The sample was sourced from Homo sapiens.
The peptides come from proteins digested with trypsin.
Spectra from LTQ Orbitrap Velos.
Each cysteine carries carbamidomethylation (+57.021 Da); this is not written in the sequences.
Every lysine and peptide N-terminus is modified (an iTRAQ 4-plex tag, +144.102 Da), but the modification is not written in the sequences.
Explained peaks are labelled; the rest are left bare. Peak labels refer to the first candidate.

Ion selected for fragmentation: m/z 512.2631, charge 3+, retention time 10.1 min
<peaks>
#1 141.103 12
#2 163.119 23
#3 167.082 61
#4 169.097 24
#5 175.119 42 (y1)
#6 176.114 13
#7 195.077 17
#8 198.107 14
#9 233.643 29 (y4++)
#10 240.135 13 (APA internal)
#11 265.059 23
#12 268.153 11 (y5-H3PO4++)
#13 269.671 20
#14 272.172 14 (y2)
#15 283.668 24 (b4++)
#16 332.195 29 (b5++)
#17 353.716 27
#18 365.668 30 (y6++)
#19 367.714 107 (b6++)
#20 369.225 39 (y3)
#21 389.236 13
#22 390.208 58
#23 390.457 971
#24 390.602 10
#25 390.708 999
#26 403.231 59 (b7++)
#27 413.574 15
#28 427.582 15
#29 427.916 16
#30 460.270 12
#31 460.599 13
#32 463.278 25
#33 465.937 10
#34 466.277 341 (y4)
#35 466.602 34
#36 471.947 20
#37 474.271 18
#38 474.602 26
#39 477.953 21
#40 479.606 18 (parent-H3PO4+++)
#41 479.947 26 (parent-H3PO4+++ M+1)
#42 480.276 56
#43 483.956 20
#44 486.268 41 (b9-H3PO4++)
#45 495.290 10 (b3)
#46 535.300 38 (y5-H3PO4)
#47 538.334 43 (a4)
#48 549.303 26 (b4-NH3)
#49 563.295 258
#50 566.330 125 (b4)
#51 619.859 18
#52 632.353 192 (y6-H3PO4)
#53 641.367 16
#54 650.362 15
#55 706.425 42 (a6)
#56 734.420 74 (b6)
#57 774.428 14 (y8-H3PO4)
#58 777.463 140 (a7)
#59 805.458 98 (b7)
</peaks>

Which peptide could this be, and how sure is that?
RHGAPAAPS(ph)PPPR
Estimated probability: 99%
Alternative assignments: none